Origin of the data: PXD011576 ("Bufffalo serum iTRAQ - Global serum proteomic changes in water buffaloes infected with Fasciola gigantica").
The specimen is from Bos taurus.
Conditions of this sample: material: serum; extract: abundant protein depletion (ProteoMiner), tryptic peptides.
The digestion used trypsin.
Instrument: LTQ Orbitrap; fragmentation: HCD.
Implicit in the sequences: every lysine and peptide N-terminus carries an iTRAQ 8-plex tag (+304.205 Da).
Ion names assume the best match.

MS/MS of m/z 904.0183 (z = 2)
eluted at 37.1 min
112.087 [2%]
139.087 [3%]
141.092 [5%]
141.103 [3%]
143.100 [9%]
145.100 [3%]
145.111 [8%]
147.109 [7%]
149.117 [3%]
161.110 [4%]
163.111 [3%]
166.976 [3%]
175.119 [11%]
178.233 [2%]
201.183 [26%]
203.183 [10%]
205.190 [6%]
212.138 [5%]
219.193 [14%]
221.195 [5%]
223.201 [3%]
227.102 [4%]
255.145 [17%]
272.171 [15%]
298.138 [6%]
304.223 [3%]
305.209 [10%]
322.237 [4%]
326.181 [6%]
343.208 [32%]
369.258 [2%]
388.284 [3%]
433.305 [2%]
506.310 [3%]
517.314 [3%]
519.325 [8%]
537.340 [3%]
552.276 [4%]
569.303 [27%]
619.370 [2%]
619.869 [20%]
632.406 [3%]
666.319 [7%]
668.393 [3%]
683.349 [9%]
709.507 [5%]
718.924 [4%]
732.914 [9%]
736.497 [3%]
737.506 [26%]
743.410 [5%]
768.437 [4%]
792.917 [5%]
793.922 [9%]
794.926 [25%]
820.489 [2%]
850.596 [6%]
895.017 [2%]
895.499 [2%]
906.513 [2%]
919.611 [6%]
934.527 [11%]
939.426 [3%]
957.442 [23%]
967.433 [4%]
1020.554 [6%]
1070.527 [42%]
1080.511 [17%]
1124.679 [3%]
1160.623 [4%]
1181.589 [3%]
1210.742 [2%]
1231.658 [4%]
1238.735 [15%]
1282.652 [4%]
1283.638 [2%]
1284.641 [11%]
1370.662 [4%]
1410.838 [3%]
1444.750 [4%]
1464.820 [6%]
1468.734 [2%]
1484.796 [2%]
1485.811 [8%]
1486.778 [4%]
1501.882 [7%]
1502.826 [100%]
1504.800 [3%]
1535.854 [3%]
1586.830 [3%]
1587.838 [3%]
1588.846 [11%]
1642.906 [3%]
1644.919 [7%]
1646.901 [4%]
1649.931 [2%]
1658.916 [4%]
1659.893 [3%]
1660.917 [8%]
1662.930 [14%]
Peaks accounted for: no ion series assigned
Possible sequences: not identified